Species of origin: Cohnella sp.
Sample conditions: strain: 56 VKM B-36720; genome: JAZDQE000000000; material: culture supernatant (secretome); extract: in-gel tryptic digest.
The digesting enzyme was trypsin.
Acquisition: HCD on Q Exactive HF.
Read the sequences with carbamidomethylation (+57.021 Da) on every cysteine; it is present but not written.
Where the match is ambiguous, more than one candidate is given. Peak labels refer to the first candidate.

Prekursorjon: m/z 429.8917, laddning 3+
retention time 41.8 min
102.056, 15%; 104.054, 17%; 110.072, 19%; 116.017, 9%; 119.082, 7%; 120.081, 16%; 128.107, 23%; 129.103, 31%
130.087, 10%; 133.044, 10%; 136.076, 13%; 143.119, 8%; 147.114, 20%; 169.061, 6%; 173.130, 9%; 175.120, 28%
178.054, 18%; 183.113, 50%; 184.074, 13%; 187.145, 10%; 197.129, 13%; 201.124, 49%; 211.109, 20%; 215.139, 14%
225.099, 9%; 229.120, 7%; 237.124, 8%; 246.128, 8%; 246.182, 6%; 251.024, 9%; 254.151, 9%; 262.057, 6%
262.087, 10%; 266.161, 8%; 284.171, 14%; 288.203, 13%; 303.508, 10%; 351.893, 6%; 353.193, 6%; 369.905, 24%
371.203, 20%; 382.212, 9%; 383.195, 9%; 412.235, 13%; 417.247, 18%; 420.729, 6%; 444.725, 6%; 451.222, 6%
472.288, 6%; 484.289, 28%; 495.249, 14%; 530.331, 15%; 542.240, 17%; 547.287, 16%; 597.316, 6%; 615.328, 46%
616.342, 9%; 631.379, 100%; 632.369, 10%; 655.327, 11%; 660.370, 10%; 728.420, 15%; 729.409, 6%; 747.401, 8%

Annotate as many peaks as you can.
immonium M (104.054) | immonium H (110.072) | y1-H2O (129.103) | y1-NH3 (130.087) | immonium C(cam) (133.044) | y1 (147.114) | b2-NH3 (169.061) | y2-H2O (266.161) | y2 (284.171) | y3-H2O (353.193) | y3 (371.203) | b4-H2O (382.212) | b4-NH3 (383.195) | y7++ (444.725) | y4 (484.289) | y8++ (495.249) | b5-H2O (542.240) | y5-H2O (597.316) | y5 (615.328) | b6-H2O (655.327)

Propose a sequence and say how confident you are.
QGITCIMISHK (very strong, 99%)

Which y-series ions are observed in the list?
y1, y2, y3, y4, y5, y7 and y8.